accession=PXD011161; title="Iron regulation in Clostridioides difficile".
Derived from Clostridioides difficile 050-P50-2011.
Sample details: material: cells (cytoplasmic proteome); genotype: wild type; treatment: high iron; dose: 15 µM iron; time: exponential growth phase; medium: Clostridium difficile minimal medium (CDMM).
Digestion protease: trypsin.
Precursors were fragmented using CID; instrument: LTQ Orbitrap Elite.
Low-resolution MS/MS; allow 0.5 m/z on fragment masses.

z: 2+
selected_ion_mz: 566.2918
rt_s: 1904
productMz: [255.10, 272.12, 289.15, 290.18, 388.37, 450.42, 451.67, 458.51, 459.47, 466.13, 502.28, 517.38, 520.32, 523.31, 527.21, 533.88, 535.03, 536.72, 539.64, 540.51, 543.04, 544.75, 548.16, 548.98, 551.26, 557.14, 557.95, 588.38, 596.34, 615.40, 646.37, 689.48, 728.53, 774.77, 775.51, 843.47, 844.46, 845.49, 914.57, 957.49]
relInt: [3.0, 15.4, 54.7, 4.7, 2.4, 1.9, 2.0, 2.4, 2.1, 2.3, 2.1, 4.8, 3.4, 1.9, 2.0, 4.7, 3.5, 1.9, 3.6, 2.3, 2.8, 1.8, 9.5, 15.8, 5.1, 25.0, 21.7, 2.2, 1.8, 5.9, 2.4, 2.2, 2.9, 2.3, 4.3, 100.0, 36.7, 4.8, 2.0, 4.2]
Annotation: 289.15 y2 +NR; 517.38 y4 +LD; 646.37 y5 +E; 775.51 y6 +E; 388.37 y6++; 615.40 b5; 728.53 b6 +L; 843.47 b7 +D; 957.49 b8 +N; 272.12 y2-NH3; 557.14 parent-H2O++; 844.46 b7 iso1
Proposed peptide: SLREELDNR (prob. 0.99)
Molecular formula: C45H78N16O18; Precursor error: +0.9 ppm; Matched intensity: 69%; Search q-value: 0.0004; Order not shown by the fragments: S1-R3